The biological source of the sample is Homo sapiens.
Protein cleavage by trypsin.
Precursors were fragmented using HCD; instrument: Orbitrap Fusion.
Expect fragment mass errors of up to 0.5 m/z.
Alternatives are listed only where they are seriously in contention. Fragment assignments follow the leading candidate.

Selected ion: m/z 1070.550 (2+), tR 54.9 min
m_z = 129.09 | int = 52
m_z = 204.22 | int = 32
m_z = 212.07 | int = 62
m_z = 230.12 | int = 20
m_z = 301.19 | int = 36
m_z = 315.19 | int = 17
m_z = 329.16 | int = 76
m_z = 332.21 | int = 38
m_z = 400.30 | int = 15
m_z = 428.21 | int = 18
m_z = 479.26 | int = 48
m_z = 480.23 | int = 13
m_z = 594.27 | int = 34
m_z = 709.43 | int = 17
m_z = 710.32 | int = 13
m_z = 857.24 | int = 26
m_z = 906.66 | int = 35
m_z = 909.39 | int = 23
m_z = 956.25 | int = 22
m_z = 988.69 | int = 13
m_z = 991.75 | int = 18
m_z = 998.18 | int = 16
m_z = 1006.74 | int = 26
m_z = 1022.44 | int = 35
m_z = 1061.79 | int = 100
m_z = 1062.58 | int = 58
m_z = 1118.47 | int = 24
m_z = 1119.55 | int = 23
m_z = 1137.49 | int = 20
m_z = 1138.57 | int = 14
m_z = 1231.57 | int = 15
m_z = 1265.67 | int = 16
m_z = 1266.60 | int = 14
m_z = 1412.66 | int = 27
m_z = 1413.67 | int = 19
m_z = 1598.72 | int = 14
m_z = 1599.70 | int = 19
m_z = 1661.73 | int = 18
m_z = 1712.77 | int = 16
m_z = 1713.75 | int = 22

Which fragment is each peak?
m/z 204.22: y2 +GK
m/z 332.21: y3 +K
m/z 479.26: y4 +F
m/z 594.27: y5 +D
m/z 709.43: y6 +D
m/z 909.39: y8 +SL
m/z 1022.44: y9 +L
m/z 1137.49: y10 +D
m/z 1265.67: y11 +K
m/z 1412.66: y12 +F
m/z 1598.72: y14 +GE
m/z 1712.77: y15 +N
m/z 906.66: y16^2 +V
m/z 956.25: y17^2 +V
m/z 991.75: y18^2 +A
m/z 230.12: b3 +GTA
m/z 329.16: b4 +V
m/z 428.21: b5 +V
m/z 1118.47: b11
m/z 1231.57: b12 +L
m/z 1661.73: b16
m/z 129.09: y1-H2O
m/z 315.19: y3-NH3
m/z 212.07: b3-H2O
m/z 301.19: a4
m/z 400.30: a5
m/z 857.24: b9-H2O or y15^2
m/z 1061.79: precursor-H2O^2
m/z 480.23: y4 isotope
m/z 1138.57: y10 isotope
m/z 1266.60: y11 isotope

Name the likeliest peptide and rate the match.
GTAVVNGEFKDLSLDDFKGK
P(correct): 99%

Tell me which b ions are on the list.
b3, b4, b5, b11, b12 and b16.

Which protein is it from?
Thioredoxin-dependent peroxide reductase, mitochondrial (PRDX3, P30048), residues 74 to 93.

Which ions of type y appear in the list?
y2, y3, y4, y5, y6, y8, y9, y10, y11, y12, y14, y15, y16, y17 and y18.

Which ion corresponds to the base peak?
m/z 1061.79 corresponds to precursor-H2O^2, i.e. the whole peptide after loss of water.